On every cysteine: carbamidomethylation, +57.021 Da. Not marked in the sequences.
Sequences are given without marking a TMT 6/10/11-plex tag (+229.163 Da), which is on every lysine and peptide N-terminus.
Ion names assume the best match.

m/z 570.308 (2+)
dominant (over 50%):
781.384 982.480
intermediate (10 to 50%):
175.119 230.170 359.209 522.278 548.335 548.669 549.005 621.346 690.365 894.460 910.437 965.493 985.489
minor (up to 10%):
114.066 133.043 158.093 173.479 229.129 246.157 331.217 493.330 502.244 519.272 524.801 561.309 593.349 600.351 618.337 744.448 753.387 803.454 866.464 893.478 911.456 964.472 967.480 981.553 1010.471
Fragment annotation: 175.119 (y1+ +R), 246.157 (y2+ +A), 519.272 (y4+ +CI), 618.337 (y5+ +V), 359.209 (b1+ +E), 522.278 (b2+ +Y), 621.346 (b3+ +V), 781.384 (b4+ +C), 894.460 (b5+ +I), 965.493 (b6+ +A), 158.093 (y1-NH3+), 229.129 (y2-NH3+), 502.244 (y4-NH3+), 331.217 (a1+), 593.349 (a3+), 753.387 (a4+), 866.464 (a5+), 561.309 (prec-H2O++), 133.043 (immonium C(cam)), 230.170 (whole tag)
Peptide matches:
- EYVCIAR: 98%
Modified residues: only the fixed ones
Calculated mass: 1138.6008 Da
Share of listed intensity explained: 51%
Bonds covered: 6 of 6
Precursor neutral mass: 1138.601 Da

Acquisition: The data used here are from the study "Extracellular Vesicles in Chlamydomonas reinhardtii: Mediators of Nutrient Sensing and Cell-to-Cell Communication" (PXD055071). Organism(s): Chlamydomonas reinhardtii. The sample: material: extracellular vesicles from culture medium. Protein cleavage by trypsin. Setup: Orbitrap Fusion, HCD.